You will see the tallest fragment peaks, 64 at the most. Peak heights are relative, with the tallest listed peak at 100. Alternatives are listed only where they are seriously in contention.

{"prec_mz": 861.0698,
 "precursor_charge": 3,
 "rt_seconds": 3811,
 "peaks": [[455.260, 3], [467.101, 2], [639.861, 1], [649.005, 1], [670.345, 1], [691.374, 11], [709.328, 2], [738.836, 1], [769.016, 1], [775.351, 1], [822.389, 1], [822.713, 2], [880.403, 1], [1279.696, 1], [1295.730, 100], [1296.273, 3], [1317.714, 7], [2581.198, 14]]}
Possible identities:
  NTHVYPFDEVVEGGNTLGAGDSFR | 60%
  something unlisted | 40%
Explained peaks:
709.328,y7
880.403,b16(2+)
2581.198,p

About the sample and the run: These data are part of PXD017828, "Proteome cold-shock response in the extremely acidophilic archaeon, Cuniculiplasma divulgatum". Material from Cuniculiplasma divulgatum was analysed. Sample details: strain: S5 (JCM 30642T); material: cells; medium: modified DSMZ medium 88. The digestion used trypsin.